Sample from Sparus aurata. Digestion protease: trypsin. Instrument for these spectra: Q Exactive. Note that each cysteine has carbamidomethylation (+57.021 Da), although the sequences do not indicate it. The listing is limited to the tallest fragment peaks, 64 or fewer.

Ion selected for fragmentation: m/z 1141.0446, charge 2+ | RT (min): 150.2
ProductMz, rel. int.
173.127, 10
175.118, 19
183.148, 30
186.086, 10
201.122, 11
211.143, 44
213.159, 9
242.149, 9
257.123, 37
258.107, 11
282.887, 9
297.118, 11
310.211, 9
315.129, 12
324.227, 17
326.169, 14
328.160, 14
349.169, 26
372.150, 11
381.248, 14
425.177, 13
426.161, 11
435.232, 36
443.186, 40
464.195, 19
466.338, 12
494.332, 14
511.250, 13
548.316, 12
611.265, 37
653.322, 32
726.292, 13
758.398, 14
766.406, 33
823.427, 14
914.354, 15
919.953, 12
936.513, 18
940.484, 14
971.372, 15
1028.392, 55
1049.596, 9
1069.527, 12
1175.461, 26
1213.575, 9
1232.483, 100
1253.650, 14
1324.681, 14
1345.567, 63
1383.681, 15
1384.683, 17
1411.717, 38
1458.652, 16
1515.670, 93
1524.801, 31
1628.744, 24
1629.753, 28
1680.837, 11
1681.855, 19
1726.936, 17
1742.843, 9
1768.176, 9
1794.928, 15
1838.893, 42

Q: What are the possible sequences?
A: AGQADPLLGLLGFGGGMDFDSDK
Certainty: 0.99

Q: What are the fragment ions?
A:
* 183.148 = PL-CO internal
* 186.086 = GQ internal
* 211.143 = PL internal
* 257.123 = b3+
* 315.129 = QAD internal
* 324.227 = PLL internal
* 326.169 = DPL internal
* 328.160 = b4+
* 349.169 = y3+
* 372.150 = GQAD internal
* 381.248 = PLLG internal
* 425.177 = b5-H2O+
* 426.161 = b5-NH3+
* 443.186 = b5+
* 464.195 = y4+
* 494.332 = PLLGL internal
* 611.265 = y5+
* 653.322 = b7+
* 726.292 = y6+
* 766.406 = b8+
* 823.427 = b9+
* 914.354 = y8+
* 919.953 = y18++
* 936.513 = b10+
* 971.372 = y9+
* 1028.392 = y10+
* 1049.596 = b11+
* 1175.461 = y11+
* 1232.483 = y12+
* 1345.567 = y13+
* 1458.652 = y14+
* 1515.670 = y15+
* 1628.744 = y16+
* 1629.753 = y16+ iso1
* 1838.893 = y18+